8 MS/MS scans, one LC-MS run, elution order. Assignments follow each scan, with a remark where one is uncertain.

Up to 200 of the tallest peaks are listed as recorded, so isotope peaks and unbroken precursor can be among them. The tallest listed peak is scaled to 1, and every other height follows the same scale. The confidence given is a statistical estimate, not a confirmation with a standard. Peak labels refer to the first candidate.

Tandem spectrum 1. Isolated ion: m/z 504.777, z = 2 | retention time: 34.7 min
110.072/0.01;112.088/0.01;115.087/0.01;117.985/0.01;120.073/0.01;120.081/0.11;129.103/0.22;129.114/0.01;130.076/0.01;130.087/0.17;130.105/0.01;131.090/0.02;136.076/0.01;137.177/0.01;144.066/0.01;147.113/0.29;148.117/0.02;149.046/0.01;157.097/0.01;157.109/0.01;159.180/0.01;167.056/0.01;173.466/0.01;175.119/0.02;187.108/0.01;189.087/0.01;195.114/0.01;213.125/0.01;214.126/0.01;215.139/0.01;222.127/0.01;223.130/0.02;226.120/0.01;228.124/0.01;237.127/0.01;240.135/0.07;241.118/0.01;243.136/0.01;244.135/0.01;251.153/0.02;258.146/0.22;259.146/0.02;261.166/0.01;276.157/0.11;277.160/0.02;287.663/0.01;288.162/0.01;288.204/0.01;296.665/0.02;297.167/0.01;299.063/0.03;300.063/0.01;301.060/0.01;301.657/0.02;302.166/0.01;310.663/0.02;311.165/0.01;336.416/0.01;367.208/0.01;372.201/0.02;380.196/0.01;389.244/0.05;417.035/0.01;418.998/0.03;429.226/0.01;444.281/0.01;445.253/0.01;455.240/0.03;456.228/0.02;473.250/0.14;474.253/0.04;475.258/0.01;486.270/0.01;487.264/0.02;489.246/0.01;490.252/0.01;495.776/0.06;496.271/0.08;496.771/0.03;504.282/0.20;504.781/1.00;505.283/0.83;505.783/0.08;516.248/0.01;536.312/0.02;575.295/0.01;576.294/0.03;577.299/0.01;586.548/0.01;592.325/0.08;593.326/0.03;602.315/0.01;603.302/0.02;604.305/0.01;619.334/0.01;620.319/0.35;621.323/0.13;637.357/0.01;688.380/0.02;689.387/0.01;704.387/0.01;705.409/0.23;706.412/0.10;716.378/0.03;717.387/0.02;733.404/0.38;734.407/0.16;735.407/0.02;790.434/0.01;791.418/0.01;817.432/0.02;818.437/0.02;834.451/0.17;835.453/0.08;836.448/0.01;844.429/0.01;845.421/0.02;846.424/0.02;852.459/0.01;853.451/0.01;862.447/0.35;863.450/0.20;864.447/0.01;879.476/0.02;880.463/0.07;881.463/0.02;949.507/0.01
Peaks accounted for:
112.088  immonium R-NH3
120.081  immonium F
129.103  y1-H2O
129.114  a1
130.087  y1-NH3
131.090  y1-NH3 iso1
147.113  y1
148.117  y1 iso1
215.139  int LE-CO
228.124  b4-H2O 2+
237.127  b4 2+
243.136  int LE
258.146  y2-H2O
276.157  y2
277.160  y2 iso1
301.657  b5-H2O 2+
310.663  b5 2+
311.165  b5 2+ iso1
367.208  b6 2+
372.201  b3
389.244  y3
445.253  a4
455.240  b4-H2O
456.228  b4-NH3
473.250  b4
474.253  b4 iso1
475.258  b4 iso2
495.776  precursor-H2O 2+
496.271  precursor-NH3 2+
496.771  precursor-NH3 2+ iso1
504.781  precursor 2+
505.283  precursor 2+ iso1
505.783  precursor 2+ iso2
536.312  y4
592.325  a5
593.326  a5 iso1
602.315  b5-H2O
620.319  b5
621.323  b5 iso1
637.357  y5
705.409  a6
706.412  a6 iso1
716.378  b6-NH3
717.387  b6-NH3 iso1
733.404  b6
734.407  b6 iso1
735.407  b6 iso2
834.451  a7
835.453  a7 iso1
845.421  b7-NH3
846.424  b7-NH3 iso1
852.459  y7
862.447  b7
863.450  b7 iso1
864.447  b7 iso2
Match: RSQTFLEK
ID confidence: 99%
Calculated monoisotopic mass: 1007.5400 Da | Species: Homo sapiens

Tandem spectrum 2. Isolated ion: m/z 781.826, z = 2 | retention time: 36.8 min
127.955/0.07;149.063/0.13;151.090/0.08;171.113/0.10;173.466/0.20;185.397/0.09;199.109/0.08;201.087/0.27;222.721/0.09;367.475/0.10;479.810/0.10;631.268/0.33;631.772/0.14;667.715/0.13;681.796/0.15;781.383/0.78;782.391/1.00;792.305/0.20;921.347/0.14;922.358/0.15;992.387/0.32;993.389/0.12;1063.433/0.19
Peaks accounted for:
171.113  int TP-CO
199.109  int TP
201.087  b2
631.268  y12 2+
631.772  y12 2+ iso1
681.796  y13 2+
792.305  y7
921.347  y8
922.358  y8 iso1
992.387  y9
993.389  y9 iso1
1063.433  y10
Match: AETPTAAEDDNEGDK
ID confidence: 90%
Calculated monoisotopic mass: 1561.6380 Da | Species: Homo sapiens

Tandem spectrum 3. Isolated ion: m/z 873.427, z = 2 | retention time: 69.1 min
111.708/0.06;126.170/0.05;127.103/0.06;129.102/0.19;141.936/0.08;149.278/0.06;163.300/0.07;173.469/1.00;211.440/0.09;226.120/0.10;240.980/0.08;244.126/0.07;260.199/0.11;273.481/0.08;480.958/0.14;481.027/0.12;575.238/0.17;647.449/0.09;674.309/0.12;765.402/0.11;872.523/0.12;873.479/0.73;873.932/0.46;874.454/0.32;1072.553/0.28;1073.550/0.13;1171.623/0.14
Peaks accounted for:
129.102  y1-H2O
260.199  y2
575.238  b5
674.309  b6
765.402  y14 2+
1072.553  y10
1073.550  y10 iso1
1171.623  y11
Match: SEDKDVGGPTEEELLK
ID confidence: 90%
Calculated monoisotopic mass: 1744.8367 Da | Species: Homo sapiens

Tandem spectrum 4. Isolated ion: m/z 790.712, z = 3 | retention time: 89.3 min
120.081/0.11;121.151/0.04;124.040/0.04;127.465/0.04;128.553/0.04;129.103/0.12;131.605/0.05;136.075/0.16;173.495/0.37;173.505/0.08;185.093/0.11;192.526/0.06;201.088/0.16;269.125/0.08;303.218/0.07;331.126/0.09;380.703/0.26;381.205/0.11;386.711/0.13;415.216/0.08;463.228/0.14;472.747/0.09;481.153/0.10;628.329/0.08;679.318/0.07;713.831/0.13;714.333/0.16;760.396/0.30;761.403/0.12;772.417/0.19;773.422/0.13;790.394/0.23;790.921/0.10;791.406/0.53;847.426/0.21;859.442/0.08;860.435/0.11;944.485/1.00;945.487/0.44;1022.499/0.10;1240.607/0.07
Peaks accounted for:
120.081  immonium F
136.075  immonium Y
185.093  int PS
201.088  b2
331.126  int TDN
380.703  y8 2+
381.205  y8 2+ iso1
415.216  y9-H2O 2+
463.228  y5
472.747  y10 2+
628.329  b6
713.831  b13 2+
714.333  b13 2+ iso1
760.396  y8
761.403  y8 iso1
847.426  y9
944.485  y10
945.487  y10 iso1
Match: AEADKIYSFTDNAPSPSIGGSSR
ID confidence: 90%
Calculated monoisotopic mass: 2369.1135 Da | Species: Homo sapiens

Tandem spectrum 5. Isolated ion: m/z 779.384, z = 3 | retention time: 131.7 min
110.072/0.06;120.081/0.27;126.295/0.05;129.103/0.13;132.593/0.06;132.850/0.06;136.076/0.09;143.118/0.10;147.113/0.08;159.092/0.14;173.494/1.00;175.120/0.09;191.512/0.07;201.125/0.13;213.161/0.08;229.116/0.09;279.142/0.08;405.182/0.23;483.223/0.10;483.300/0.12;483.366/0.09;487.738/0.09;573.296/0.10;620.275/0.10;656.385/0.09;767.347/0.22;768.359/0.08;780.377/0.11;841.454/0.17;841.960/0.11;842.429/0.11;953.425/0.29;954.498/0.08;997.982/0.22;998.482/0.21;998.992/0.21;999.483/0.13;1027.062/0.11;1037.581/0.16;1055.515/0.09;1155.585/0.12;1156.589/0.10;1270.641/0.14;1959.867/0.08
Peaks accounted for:
120.081  immonium F
129.103  y1-H2O
147.113  y1
159.092  immonium W
201.125  a2
229.116  b2
405.182  y3
620.275  y5
767.347  y6
953.425  y7
997.982  y16 2+
998.482  y16 2+ iso1
998.992  y16 2+ iso2
1270.641  b11
Match: LDLPNRPETSFLWFTNPC(cm)K
ID confidence: 90%
Calculated monoisotopic mass: 2335.1307 Da | Species: Homo sapiens

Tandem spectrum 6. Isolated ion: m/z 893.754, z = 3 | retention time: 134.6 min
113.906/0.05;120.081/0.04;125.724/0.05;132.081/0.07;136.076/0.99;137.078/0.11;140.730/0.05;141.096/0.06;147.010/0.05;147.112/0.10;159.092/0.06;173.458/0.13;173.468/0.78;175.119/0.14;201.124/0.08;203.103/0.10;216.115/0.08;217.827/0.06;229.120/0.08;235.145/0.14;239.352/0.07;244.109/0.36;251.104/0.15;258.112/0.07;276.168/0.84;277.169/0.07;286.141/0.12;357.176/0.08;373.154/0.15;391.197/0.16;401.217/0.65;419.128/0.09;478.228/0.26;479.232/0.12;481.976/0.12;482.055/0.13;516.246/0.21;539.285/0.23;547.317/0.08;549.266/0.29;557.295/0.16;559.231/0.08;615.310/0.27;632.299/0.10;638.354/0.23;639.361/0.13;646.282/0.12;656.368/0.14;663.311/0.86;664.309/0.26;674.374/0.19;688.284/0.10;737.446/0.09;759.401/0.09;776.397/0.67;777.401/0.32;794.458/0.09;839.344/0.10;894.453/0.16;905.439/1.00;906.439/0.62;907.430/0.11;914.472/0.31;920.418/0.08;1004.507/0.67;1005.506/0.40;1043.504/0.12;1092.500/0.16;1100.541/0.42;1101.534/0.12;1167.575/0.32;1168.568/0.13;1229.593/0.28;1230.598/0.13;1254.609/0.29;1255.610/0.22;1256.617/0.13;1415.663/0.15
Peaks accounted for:
136.076  immonium Y
137.078  immonium Y iso1
175.119  y1
201.124  int SL
203.103  b2
229.120  int VE
251.104  int YS
258.112  int QE
276.168  y2
277.169  y2 iso1
286.141  b3-H2O
357.176  b4-H2O
391.197  y3
419.128  int C(cm)QE
478.228  y4
479.232  y4 iso1
549.266  y5
557.295  b6-H2O
646.282  y6-NH3
656.368  b7-H2O
663.311  y6
664.309  y6 iso1
674.374  b7
776.397  y7
777.401  y7 iso1
905.439  y8
906.439  y8 iso1
1004.507  y9
1005.506  y9 iso1
1092.500  b10
1100.541  y19-H2O 2+
1167.575  y10
1254.609  y11
1255.610  y11 iso1
1256.617  y11 iso2
Match: TTTASLVC(cm)QELGYSYVELNASDTR
ID confidence: 99%
Calculated monoisotopic mass: 2678.2381 Da | Species: Homo sapiens

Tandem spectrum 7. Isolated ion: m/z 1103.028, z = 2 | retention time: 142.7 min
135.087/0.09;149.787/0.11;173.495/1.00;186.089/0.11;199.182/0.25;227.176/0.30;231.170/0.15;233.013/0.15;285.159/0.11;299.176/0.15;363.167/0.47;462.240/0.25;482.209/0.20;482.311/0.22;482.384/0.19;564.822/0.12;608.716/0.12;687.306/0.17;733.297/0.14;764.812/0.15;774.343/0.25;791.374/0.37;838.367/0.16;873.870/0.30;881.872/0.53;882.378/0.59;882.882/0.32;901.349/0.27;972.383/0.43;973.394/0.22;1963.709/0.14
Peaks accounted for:
231.170  y2
363.167  b3
462.240  b4
774.343  b7-NH3
791.374  b7
Match: YAQVTNNPENDGC(cm)INAVLLV
ID confidence: 60%
Other possibilities: anything else, probability 40%

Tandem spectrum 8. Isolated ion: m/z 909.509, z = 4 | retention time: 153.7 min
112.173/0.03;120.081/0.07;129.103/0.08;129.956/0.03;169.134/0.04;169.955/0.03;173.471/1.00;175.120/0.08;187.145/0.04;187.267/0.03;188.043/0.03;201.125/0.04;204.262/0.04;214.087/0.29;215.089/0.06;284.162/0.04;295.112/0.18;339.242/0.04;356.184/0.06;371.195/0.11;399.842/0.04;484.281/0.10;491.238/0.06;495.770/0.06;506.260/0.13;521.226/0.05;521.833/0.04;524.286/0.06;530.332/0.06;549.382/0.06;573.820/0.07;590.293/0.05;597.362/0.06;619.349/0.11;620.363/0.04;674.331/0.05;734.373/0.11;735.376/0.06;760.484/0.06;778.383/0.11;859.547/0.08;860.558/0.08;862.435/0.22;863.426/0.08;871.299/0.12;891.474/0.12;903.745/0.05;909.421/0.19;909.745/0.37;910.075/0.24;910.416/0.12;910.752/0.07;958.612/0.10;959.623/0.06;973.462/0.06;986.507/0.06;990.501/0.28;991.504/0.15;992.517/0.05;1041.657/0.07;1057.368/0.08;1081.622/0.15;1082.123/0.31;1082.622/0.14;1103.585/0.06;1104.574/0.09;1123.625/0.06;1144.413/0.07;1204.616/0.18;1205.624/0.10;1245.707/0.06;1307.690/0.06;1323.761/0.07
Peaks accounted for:
120.081  immonium F
175.120  y1
284.162  int PVS
295.112  b2
339.242  int PIK
371.195  int PVSS
484.281  int PVSSL
491.238  b4
506.260  y4
549.382  int PIKPL
597.362  int PVSSLI
619.349  y5
734.373  y6
735.376  y6 iso1
778.383  b7
862.435  y7
891.474  b8
973.462  y8-NH3
990.501  y8
991.504  y8 iso1
992.517  y8 iso2
1081.622  y19 2+
1082.123  y19 2+ iso1
1082.622  y19 2+ iso2
1103.585  y9
1204.616  y10
1205.624  y10 iso1
Match: FM(ox)PVSSLIVGVDLVPIKPLPNVVTLQQDITTER
ID confidence: 90%
Calculated monoisotopic mass: 3634.0056 Da | Species: Homo sapiens

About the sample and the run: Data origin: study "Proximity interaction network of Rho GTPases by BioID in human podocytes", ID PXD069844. Species of origin: Homo sapiens. Proteolysis was carried out with trypsin. The mass spectrometer used for acquisition was Orbitrap Fusion.